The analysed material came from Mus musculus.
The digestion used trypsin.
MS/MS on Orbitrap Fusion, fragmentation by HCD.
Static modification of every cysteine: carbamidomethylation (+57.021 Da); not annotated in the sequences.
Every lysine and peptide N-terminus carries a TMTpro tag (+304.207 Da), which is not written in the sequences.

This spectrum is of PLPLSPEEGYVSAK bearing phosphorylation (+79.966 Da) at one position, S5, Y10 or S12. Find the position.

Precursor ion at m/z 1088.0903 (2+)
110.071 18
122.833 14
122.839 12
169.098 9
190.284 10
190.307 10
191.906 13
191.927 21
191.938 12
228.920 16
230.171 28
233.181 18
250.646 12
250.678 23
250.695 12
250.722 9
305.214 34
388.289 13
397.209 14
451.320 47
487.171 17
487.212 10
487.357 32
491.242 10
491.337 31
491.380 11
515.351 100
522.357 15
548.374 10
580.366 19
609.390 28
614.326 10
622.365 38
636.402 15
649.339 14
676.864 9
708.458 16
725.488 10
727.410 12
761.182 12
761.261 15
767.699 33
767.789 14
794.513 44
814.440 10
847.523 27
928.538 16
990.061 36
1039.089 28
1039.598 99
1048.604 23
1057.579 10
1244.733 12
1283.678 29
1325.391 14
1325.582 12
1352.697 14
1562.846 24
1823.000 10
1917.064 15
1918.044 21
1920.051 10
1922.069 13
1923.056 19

site: S5 | peptide: PLPLS(ph)PEEGYVSAK. Localization to S5 is in line with y6 at 928.538, y7 at 1057.579 and y9 at 1283.678; localization to Y10 is not. When tested against y3 at 609.390, y6 at 928.538 and y9 at 1283.678, the placement at S5 holds and the placement at S12 does not.

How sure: secure, 99%
Fragment matches:
  451.320 y1
  522.357 y2
  609.390 y3
  708.458 y4
  928.538 y6
  1057.579 y7
  1283.678 y9
  515.351 b2
  725.488 b4
  1352.697 y10-H3PO4
  1562.846 y12-H3PO4
  794.513 b5-H3PO4
  487.357 a2
  1039.089 precursor-H3PO4++
  305.214 tag ion